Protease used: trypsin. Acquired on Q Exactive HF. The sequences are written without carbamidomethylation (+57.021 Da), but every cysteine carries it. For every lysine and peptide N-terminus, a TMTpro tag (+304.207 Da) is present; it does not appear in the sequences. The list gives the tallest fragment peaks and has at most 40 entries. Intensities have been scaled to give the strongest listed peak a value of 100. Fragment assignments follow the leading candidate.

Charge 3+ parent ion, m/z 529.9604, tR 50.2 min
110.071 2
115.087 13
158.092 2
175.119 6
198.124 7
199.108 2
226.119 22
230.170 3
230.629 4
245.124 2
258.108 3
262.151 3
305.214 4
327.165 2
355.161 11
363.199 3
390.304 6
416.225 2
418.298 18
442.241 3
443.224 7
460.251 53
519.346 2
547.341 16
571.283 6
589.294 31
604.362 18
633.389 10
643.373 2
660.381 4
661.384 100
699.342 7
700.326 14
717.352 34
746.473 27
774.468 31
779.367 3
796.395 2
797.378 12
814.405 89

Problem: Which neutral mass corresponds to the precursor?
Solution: From (m/z − 1.00728) × 3 we get 1586.859 Da.

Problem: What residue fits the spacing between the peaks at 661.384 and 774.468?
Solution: The separation is 113.084, consistent with leucine or isoleucine (L/I) at residue mass 113.084.

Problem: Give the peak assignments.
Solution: 158.092 = y1-NH3, 175.119 = y1, 198.124 = internal PQ-CO, 199.108 = internal PT, 226.119 = internal PQ, 230.629 = y4++, 245.124 = y2-NH3, 258.108 = internal QE, 262.151 = y2, 305.214 = whole tag, 355.161 = internal PQE, 363.199 = y3, 390.304 = a1, 418.298 = b1, 442.241 = y4-H2O, 443.224 = y4-NH3, 460.251 = y4, 519.346 = a2, 547.341 = b2, 571.283 = y5-H2O, 589.294 = y5, 604.362 = b3, 633.389 = a4, 643.373 = b4-H2O, 661.384 = b4, 699.342 = y6-H2O, 700.326 = y6-NH3, 717.352 = y6, 746.473 = a5, 774.468 = b5, 796.395 = y7-H2O, 797.378 = y7-NH3, 814.405 = y7

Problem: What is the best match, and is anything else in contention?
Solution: LEGGLPQEPTSR
Probability: 99%